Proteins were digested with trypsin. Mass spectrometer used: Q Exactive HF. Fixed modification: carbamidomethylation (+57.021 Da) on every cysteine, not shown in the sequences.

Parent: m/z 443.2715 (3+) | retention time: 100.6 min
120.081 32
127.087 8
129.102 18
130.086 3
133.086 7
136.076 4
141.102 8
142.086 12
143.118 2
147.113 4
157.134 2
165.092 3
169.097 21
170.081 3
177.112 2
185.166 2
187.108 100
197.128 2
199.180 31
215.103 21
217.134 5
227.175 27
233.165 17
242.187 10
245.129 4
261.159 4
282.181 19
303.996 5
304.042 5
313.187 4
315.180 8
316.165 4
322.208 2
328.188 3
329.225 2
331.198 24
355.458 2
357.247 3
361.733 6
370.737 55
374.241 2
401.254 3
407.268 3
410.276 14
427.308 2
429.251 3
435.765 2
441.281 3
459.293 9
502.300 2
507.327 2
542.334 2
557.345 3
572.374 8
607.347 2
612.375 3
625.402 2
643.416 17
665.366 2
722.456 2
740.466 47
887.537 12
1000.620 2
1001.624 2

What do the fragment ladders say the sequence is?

The uncharged mass of the precursor at m/z 443.2715 (3+) is 1326.793 Da.

From the C-terminus, the y series, with water plus one proton (19.018) as its origin:
y1 147.113: +128.095 = K
y3 331.198: +184.085 = a gap (could be P + S, in either order)
y4 459.293: +128.095 = K
y5 572.374: +113.081 = L/I
y6 643.416: +71.042 = A
y7 740.466: +97.050 = P
y8 887.537: +147.071 = F
y9 1000.620: +113.083 = L/I
Spacing between the final y ion and MH+: 327.18 = an open gap

Take a proton (1.007) as the start and read the b series from the N-terminus:
b2 215.103: +214.096 = a gap (could be D + V, in either order)
b3 328.188: +113.085 = L/I

These singly charged ions give only part of the sequence: {214.096}LLFPALK{184.085}K. L stands for leucine or isoleucine, which have the same mass.

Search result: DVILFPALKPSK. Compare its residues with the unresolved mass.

The gap of 214.096 is DV, calculated 214.095.
The gap of 184.085 is PS, calculated 184.085.
Calculated mass 1326.791 Da; observed 1326.793 Da.

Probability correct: 99%
Ions assigned: 187.108 [a2] | 370.737 [y7^2] | 740.466 [y7] | 120.081 [immonium F] | 199.180 [int(IL-28)] | 227.175 [int(IL)] | 331.198 [y3] | 169.097 [int(PA)] | 215.103 [b2] | 282.181 [int(PAL)] | 129.102 [y1-18] | 643.416 [y6] | 233.165 [int(LF-28)] | 410.276 [int(PALK)] | 887.537 [y8] | 242.187 [int(LK)] | 459.293 [y4] | 572.374 [y5] | 141.102 [int(PA-28)] | 361.733 [y7-18^2] | 217.134 [int(FP-28)] | 147.113 [y1] | 245.129 [int(FP)] | 316.165 [int(FPA)] | 261.159 [int(LF)] | 313.187 [y3-18] | 429.251 [int(LFPA)] | 328.188 [b3] | 441.281 [y4-18] | 130.086 [y1-17] | 625.402 [y6-18] | 1001.624 [y9 iso1] | 507.327 [int(PALKP)] | 722.456 [y7-18] | 1000.620 [y9] | 322.208 [y6^2]